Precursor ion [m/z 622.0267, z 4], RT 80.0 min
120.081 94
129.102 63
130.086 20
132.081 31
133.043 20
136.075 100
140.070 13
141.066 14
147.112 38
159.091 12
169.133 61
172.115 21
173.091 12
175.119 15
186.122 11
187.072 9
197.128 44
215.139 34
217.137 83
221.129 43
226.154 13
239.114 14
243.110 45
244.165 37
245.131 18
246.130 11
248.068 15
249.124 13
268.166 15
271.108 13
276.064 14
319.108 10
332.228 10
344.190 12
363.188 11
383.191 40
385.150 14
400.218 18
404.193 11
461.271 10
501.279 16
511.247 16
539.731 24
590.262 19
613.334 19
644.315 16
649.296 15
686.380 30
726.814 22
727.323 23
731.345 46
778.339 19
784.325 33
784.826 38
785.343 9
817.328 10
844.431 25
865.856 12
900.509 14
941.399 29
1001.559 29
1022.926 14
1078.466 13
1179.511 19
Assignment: MLPVADQYDC[Carbamidomethyl]ITHYEGSTC[Carbamidomethyl]PK (confidence 0.99)
Modifications: carbamidomethylation on C10 and carbamidomethylation on C19
Chemical formula: C106H161N27O36S3
Precursor error: +0.7 ppm
Backbone bonds with an ion: 14 of 20
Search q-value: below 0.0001
Protein's organism: Homo sapiens
Observed mass: 2484.078 Da
Peptide ends: one end was not made by the enzyme
Assigned peaks: 129.10 -> y1-18 | 130.09 -> y1-17 | 133.04 -> Imm-C(cam) | 136.08 -> Imm-Y | 147.11 -> y1 | 217.14 -> a2 | 226.15 -> y2-18 | 244.17 -> y2 | 245.13 -> b2 | 268.17 -> internal PVA | 383.19 -> internal PVAD | 404.19 -> y3 | 511.25 -> internal PVADQ | 539.73 -> y9^2 | 590.26 -> y10^2 | 649.30 -> y6 | 726.81 -> y12^2 | 778.34 -> y7 | 784.33 -> y13^2 | 784.83 -> y13^2 iso1 | 785.34 -> y20^3 | 865.86 -> y14^2 | 941.40 -> y8 | 1022.93 -> y17^2 | 1078.47 -> y9 | 1179.51 -> y10

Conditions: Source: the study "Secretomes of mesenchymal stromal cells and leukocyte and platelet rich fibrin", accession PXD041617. Source species: Homo sapiens. The study compares the secreted proteome of human bone marrow mesenchymal stromal cells with that of leukocyte- and platelet-rich fibrin, an established growth-factor therapy, in the context of wound healing and regeneration. Conditioned media from three donors per group were analysed by label-free quantitative proteomics, with an additional pooled sample per group. The sample was digested using trypsin. Run on LTQ Orbitrap Elite, fragmented with HCD.